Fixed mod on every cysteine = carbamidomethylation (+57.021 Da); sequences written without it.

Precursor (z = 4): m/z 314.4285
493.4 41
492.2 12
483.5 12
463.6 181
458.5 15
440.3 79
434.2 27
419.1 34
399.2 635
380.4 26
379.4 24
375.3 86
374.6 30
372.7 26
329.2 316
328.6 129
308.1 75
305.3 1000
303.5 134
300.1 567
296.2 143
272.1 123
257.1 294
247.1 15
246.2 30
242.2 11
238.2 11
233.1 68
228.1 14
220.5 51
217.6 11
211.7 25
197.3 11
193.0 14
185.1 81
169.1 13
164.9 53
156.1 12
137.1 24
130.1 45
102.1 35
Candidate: LHELK[Label:13C(6)15N(2)]PAEGSR[Label:13C(6)15N(4)]
Probability correct: 98%
Modifications: a heavy SILAC label on K5 and a heavy SILAC label on R11; Chemical formula: C41[13C]12H89N11[15N]6O17; Monoisotopic mass: 1253.6847 Da; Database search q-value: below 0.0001; Taxon: Staphylococcus aureus; Measured neutral mass: 1253.685 Da; Residues the ladder does not order: L1-L4, K5-A7
Peak identities:
493.4 41 b4
492.2 12 ?
483.5 12 ?
463.6 181 b8++
458.5 15 ?
440.3 79 y4-H2O
434.2 27 ?
419.1 34 ?
399.2 635 b7++
380.4 26 ?
379.4 24 ?
375.3 86 ?
374.6 30 ?
372.7 26 ?
329.2 316 y3
328.6 129 b9+++
308.1 75 ?
305.3 1000 ?
303.5 134 ?
300.1 567 ?
296.2 143 ?
272.1 123 y2
257.1 294 ?
247.1 15 ?
246.2 30 ?
242.2 11 ?
238.2 11 ?
233.1 68 b2-H2O
228.1 14 ?
220.5 51 ?
217.6 11 ?
211.7 25 ?
197.3 11 ?
193.0 14 ?
185.1 81 y1
169.1 13 ?
164.9 53 ?
156.1 12 ?
137.1 24 ?
130.1 45 ?
102.1 35 ?

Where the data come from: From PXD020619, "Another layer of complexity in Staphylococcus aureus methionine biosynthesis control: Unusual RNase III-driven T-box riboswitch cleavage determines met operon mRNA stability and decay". The biological source of the sample is Staphylococcus aureus subsp. aureus str. Newman. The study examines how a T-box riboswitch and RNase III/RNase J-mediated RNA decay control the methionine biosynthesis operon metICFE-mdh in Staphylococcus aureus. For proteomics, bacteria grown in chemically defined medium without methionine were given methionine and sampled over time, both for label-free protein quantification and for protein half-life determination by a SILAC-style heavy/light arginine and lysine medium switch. The sample: strain: Newman; material: cells; medium: chemically defined medium without methionine; treatment: methionine addition after methionine deprivation; dose: 10 mM methionine. For digestion, trypsin was used. Fragment tolerance: 0.5 m/z.